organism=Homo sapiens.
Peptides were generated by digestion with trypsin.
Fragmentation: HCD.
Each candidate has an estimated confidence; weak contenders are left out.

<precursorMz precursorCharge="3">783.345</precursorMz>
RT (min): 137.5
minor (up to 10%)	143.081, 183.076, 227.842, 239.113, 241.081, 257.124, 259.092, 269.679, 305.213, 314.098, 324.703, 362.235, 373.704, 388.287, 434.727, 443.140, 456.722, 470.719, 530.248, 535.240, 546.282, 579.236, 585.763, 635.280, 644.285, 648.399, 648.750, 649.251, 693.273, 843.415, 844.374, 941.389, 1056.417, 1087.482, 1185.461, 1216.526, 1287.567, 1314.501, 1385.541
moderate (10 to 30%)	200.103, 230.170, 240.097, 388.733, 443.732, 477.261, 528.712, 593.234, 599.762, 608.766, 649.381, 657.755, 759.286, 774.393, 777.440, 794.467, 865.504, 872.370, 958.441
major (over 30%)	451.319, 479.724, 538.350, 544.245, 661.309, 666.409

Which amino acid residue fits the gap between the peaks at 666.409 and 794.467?
Gap 128.058: glutamine (Q), residue mass 128.059.

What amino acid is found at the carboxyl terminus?
K = lysine.

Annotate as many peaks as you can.
143.08	int AA
200.10	int AQ
241.08	int EE-H2O
257.12	int QQ
259.09	int EE
269.68	y2^2
305.21	cleaved tag
324.70	y3-H2O^2
362.24	b1
388.73	y4-H2O^2
451.32	y1
477.26	b2
538.35	y2
546.28	b3-H3PO4
648.40	y3-H2O
649.38	y3-NH3
661.31	b4-H3PO4
666.41	y3
759.29	b4
774.39	b5-H3PO4
777.44	y4-NH3
794.47	y4
844.37	y12-NH3^2
865.50	y5
872.37	b5
941.39	b6-H3PO4
1056.42	b7-H3PO4
1185.46	b8-H3PO4
1314.50	b9-H3PO4
1385.54	b10-H3PO4

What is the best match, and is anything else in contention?
(tmtpro)-GDS(ph)DIS(ph)DEEAAQQSK(tmtpro) (99%)

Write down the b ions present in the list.
b1, b2, b4 and b5.

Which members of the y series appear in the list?
y1, y2, y3, y4 and y5.